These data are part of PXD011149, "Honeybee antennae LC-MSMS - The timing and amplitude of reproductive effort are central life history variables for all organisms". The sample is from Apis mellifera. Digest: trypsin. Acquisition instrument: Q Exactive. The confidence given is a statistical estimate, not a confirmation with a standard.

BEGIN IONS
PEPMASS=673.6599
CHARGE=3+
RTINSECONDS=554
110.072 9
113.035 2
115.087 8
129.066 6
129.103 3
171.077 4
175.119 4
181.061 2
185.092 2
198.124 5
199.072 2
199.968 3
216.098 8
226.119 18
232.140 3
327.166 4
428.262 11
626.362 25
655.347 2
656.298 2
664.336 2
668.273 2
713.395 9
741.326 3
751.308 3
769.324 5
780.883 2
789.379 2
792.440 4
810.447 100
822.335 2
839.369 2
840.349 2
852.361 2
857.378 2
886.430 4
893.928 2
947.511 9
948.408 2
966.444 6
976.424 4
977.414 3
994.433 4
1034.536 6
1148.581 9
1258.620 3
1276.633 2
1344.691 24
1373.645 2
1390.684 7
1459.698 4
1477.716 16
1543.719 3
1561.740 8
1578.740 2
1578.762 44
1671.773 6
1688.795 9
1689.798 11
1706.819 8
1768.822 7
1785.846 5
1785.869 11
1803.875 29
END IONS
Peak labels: [(175.119, "y1 +R"), (232.140, "y2 +G"), (428.262, "y4 +PV"), (626.362, "y6 +PT"), (713.395, "y7 +S"), (810.447, "y8 +P"), (947.511, "y9 +H"), (1034.536, "y10 +S"), (1148.581, "y11 +N"), (1276.633, "y12 +Q"), (1390.684, "y13 +N"), (1477.716, "y14 +S"), (1578.762, "y15 +T"), (1706.819, "y16 +Q"), (1803.875, "y17 +P"), (216.098, "b2 +TN"), (792.440, "y8-18"), (1258.620, "y12-18"), (1373.645, "y13-17"), (1459.698, "y14-18"), (1561.740, "y15-17"), (780.883, "y15-18(2+)"), (1689.798, "y16-17"), (1785.869, "y17-18"), (893.928, "y17-17(2+)"), (199.072, "b2-17"), (185.092, "internal PS"), (198.124, "internal PQ-28"), (226.119, "internal PQ"), (327.166, "internal PQT"), (656.298, "internal PQTSNQ"), (110.072, "imm. H")]
Candidate: TNPQTSNQNSHPSPTPVGR
Assignment confidence: secure
Modified residues: none; Theoretical neutral mass: 2017.9566 Da; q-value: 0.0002; Organism: Apis mellifera